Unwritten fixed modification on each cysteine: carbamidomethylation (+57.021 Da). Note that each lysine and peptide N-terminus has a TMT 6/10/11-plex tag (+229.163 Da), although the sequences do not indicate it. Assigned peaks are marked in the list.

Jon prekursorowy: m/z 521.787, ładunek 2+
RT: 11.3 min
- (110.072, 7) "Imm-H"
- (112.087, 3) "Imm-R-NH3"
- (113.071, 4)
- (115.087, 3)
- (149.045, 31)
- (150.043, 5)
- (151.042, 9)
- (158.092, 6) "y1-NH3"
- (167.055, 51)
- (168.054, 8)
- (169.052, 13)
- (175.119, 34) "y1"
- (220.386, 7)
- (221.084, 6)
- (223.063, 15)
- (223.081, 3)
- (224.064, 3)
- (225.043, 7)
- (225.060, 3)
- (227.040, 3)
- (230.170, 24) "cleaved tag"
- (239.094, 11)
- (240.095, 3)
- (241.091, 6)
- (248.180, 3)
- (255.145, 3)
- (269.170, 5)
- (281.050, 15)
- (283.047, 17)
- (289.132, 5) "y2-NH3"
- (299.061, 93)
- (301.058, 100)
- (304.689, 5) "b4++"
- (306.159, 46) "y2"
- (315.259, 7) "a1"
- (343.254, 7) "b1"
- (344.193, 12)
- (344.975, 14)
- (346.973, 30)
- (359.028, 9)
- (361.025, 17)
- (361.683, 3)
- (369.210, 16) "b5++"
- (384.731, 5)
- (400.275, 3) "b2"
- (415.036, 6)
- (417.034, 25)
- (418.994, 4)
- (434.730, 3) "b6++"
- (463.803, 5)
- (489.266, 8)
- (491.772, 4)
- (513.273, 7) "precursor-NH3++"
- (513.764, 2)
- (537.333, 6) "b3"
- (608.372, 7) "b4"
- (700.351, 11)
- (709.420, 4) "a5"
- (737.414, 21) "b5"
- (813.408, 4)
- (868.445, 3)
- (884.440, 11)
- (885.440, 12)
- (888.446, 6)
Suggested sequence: IGHAEMR
Probability correct: 99%
Modifications: only the fixed ones | Share of listed intensity explained: 26% | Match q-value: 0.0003

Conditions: Source organism: Oceanidesulfovibrio marinus. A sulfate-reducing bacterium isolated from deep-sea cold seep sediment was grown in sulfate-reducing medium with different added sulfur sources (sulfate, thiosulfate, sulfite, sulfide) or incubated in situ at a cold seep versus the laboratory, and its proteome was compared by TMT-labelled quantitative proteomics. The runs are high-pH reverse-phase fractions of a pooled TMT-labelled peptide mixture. Conditions of this sample: run type: fraction series; strain: CS1; material: cells. Enzyme: trypsin. Instrument: Q Exactive Plus, HCD.